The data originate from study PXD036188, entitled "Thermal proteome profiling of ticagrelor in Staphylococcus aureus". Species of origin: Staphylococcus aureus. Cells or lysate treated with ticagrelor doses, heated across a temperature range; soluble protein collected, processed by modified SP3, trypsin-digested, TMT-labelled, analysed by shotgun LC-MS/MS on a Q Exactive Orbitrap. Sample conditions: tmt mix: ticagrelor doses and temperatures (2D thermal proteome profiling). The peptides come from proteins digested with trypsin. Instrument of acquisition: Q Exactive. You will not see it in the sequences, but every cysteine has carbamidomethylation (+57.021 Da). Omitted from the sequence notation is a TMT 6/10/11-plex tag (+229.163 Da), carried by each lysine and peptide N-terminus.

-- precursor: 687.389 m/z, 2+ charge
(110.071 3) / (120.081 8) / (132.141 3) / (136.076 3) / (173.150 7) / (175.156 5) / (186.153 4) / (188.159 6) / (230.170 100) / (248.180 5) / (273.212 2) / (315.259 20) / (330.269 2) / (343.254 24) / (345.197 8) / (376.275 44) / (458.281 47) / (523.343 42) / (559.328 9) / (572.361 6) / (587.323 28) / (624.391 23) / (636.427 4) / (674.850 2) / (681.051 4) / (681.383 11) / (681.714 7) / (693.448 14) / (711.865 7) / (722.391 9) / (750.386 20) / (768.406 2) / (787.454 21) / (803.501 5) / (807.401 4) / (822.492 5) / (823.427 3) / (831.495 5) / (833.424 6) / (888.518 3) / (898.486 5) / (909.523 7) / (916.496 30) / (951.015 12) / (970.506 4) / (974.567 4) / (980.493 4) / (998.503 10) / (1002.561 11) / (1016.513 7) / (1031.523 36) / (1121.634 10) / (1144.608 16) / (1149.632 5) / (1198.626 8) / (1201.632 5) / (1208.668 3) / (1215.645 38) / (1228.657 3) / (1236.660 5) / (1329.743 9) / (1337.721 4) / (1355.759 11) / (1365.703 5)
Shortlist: {"IDEYTFK": 0.99}
Modified residues: only the fixed ones; Elemental formula: C59[13C]8H102N10[15N]2O18; Calculated monoisotopic mass: 1372.7644 Da; Matched intensity: 63%; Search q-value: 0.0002; Protein: Alanine racemase 2 (alr2, P63482); Location: 329-335; Order taken from the database: none
Matched peaks: 230.170 -> cleaved tag; 458.281 -> b2; 376.275 -> y1; 523.343 -> y2; 1031.523 -> y6; 916.496 -> y5; 587.323 -> b3; 343.254 -> b1; 624.391 -> y3; 787.454 -> y4; 315.259 -> a1; 750.386 -> b4; 998.503 -> b6; 559.328 -> a3; 722.391 -> a4; 120.081 -> immonium F; 833.424 -> b5-H2O; 898.486 -> y5-H2O; 980.493 -> b6-H2O; 970.506 -> a6; 136.076 -> immonium Y